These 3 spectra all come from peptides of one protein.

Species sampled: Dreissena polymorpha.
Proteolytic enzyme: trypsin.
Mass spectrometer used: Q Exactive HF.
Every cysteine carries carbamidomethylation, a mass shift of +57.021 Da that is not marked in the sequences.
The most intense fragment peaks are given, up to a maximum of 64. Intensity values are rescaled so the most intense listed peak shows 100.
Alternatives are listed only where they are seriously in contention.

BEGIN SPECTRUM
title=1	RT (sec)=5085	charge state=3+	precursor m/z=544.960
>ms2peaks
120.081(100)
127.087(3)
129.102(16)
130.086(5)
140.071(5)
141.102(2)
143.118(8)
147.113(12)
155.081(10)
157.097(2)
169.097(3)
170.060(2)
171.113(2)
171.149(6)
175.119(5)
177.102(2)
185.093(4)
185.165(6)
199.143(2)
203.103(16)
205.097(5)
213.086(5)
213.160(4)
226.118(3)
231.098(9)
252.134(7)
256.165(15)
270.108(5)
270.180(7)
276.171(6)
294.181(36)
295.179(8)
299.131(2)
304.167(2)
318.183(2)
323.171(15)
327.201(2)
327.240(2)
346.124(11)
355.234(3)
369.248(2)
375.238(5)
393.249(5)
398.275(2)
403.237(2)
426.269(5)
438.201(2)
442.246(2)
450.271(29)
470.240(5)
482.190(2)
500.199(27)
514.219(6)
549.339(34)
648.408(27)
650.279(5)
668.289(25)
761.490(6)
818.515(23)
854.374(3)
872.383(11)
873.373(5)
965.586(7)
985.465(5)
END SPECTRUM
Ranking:
1. TEDPGPAFGLVVGVFK, 0.99
Assignments: 147.113 is y1, 294.181 is y2, 393.249 is y3, 450.271 is y4, 549.339 is y5, 648.408 is y6, 761.490 is y7, 818.515 is y8, 965.586 is y9, 231.098 is b2, 346.124 is b3, 500.199 is b5, 668.289 is b7, 872.383 is b9, 985.465 is b10, 129.102 is y1-H2O, 130.086 is y1-NH3, 276.171 is y2-H2O, 375.238 is y3-H2O, 213.086 is b2-H2O, 482.190 is b5-H2O, 650.279 is b7-H2O, 854.374 is b9-H2O, 203.103 is a2, 127.087 is internal PG-CO, 141.102 is internal PA-CO, 143.118 is internal GL-CO, 155.081 is internal PG, 157.097 is internal VG, 169.097 is internal PA, 171.113 is internal GL, 171.149 is internal VV-CO, 177.102 is internal FG-CO, 185.165 is internal LV-CO, 199.143 is internal VV, 205.097 is internal FG, 213.160 is internal LV, 226.118 is internal GPA, 252.134 is internal PGP, 256.165 is internal VVG, 270.108 is internal DPG, 270.180 is internal GLV, 304.167 is internal GVF, 318.183 is internal FGL, 323.171 is internal PGPA, 355.234 is internal VVGV, 369.248 is internal GLVV, 403.237 is internal VGVF, 470.240 is internal PGPAF, 120.081 is immonium F

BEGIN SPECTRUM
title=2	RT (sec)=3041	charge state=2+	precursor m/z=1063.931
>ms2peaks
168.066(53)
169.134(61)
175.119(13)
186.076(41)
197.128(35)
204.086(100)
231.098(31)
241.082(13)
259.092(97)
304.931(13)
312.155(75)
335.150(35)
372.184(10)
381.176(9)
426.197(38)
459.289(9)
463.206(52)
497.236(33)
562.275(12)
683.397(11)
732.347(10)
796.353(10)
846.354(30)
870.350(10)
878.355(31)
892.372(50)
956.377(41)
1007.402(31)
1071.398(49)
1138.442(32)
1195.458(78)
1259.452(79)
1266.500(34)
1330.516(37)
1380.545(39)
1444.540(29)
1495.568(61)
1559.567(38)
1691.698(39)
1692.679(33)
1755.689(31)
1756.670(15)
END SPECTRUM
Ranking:
1. EEIPVDNAGMDCSM(ox)VQCR, 0.99
Assignments: 175.119 is y1, 335.150 is y2, 463.206 is y3, 562.275 is y4, 796.353 is y6, 956.377 is y7, 1071.398 is y8, 1259.452 is y10, 1330.516 is y11, 1444.540 is y12, 1559.567 is y13, 1755.689 is y15, 878.355 is y15²⁺, 259.092 is b2, 372.184 is b3, 732.347 is y6-CH4SO, 892.372 is y7-CH4SO, 1007.402 is y8-CH4SO, 1138.442 is y9-CH4SO, 1195.458 is y10-CH4SO, 1266.500 is y11-CH4SO, 1380.545 is y12-CH4SO, 1495.568 is y13-CH4SO, 1691.698 is y15-CH4SO, 846.354 is y15-CH4SO²⁺, 241.082 is b2-H2O, 231.098 is a2, 312.155 is internal PVD, 426.197 is internal PVDN, 497.236 is internal PVDNA

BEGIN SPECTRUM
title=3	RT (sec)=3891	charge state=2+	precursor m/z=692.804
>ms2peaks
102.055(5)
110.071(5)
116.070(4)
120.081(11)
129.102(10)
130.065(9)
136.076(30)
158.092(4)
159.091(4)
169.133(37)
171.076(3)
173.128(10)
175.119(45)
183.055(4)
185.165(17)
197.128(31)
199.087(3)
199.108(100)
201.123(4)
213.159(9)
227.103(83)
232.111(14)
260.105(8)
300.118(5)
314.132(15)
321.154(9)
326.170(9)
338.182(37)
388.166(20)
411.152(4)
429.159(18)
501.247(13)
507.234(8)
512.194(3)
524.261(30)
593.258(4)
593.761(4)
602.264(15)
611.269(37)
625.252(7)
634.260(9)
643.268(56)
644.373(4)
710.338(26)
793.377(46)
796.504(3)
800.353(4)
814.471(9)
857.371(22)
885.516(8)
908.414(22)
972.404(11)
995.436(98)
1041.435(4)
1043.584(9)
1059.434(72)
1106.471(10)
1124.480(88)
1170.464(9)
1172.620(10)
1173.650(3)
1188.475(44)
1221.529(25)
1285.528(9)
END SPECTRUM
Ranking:
1. VPESDM(ox)WWYR, 0.99
Assignments: 175.119 is y1, 338.182 is y2, 524.261 is y3, 710.338 is y4, 857.371 is y5, 972.404 is y6, 1059.434 is y7, 1188.475 is y8, 1285.528 is y9, 643.268 is y9²⁺, 197.128 is b2, 326.170 is b3, 158.092 is y1-NH3, 321.154 is y2-NH3, 507.234 is y3-NH3, 793.377 is y5-CH4SO, 995.436 is y7-CH4SO, 1124.480 is y8-CH4SO, 1170.464 is y8-H2O, 1221.529 is y9-CH4SO, 611.269 is y9-CH4SO²⁺, 634.260 is y9-H2O²⁺, 169.133 is a2, 314.132 is internal PES, 429.159 is internal PESD, 102.055 is immonium E, 136.076 is immonium Y, 159.091 is immonium W

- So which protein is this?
  Alpha-2-macroglobulin (DPMN_107739, A0A9D4K7I7).